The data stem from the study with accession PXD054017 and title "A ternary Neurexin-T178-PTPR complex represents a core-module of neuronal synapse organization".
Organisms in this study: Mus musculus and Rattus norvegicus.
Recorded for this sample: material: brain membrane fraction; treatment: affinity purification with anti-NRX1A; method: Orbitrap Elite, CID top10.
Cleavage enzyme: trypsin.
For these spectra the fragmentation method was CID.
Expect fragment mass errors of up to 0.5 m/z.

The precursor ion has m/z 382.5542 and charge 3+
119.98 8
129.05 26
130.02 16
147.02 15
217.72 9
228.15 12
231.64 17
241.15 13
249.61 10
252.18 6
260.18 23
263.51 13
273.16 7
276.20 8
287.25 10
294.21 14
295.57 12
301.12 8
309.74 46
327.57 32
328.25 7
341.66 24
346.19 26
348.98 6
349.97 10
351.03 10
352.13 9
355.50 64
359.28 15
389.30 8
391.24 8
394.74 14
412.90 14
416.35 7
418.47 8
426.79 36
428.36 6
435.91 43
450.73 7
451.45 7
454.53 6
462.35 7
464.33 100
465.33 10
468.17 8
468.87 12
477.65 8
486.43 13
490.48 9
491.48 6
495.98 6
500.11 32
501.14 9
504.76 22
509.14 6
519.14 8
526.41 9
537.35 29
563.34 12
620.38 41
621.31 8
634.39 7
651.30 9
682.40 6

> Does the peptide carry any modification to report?
Yes, as follows: oxidation on M1.

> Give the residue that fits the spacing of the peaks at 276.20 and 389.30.
The two peaks differ by 113.10; this matches leucine or isoleucine (L/I), residue mass 113.08.

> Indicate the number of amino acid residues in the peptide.
It has 10 residues.

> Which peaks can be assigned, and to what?
147.02 → y1
276.20 → b2
294.21 → y2
341.66 → b6²⁺
389.30 → b3
391.24 → b7²⁺
426.79 → b8²⁺
435.91 → y8²⁺
464.33 → y4
465.33 → y4 iso1
500.11 → y9²⁺ or b9²⁺
526.41 → b4
563.34 → y5
620.38 → y6
621.31 → y6 iso1
682.40 → b6

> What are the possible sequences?
M(ox)KIHGVVAFK, probability 0.95

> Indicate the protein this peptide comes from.
Neurexin-1 (Nrxn1, Q9CS84, Mus musculus), residues 470 to 479; the same sequence is also encoded elsewhere (other genes: 2).

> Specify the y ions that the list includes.
y1, y2, y4, y5, y6 and y8.

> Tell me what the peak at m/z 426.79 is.
Ion: b8²⁺. m/z: 426.79. Corresponds to the first 8 residues (MKIHGVVA), charge 2+.

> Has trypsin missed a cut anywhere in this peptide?
Cleavage did not occur after K2; the total is 1.